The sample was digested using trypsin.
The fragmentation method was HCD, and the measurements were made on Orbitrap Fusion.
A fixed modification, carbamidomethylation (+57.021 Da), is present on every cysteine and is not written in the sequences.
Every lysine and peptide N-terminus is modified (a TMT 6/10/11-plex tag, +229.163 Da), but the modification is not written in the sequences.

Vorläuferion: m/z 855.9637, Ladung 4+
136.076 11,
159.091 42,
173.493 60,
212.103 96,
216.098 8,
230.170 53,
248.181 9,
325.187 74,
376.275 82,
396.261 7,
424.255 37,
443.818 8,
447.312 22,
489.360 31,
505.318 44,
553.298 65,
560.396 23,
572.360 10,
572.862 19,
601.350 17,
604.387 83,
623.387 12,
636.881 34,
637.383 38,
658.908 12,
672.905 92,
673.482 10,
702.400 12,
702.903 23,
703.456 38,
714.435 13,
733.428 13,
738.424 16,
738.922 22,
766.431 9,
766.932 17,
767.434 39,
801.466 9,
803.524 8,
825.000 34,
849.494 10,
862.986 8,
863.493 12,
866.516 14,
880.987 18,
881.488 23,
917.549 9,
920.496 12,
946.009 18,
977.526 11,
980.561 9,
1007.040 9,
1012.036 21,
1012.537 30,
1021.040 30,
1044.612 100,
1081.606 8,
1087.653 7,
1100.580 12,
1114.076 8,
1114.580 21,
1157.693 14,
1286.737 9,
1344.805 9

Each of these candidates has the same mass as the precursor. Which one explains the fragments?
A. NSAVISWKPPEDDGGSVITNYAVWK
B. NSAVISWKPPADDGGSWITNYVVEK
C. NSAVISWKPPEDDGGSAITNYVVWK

B, which is NSAVISWKPPADDGGSWITNYVVEK. b and y ions with a match: 6 for A, 17 for B and 6 for C.

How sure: 99%
Fragment ions: 136.076 [imm Y], 159.091 [imm W], 230.170 [whole tag], 376.275 [y1], 505.318 [y2], 601.350 [b4], 604.387 [y3], 672.905 [b8^2], 703.456 [y4], 714.435 [b5], 801.466 [b6], 849.494 [y5-NH3], 862.986 [b12^2], 863.493 [b12^2 iso1], 866.516 [y5], 920.496 [b13^2], 977.526 [b15^2], 980.561 [y6], 1012.036 [b16-H2O^2], 1012.537 [b16-H2O^2 iso1], 1021.040 [b16^2], 1081.606 [y7], 1114.076 [b17^2], 1344.805 [b8]
Probable second peptide in the scan: VKNLTEEMAGLDEIIAK [z=3] - 447.312 [y2], 560.396 [y3], 673.482 [y4], 917.549 [y6], 1087.653 [y8]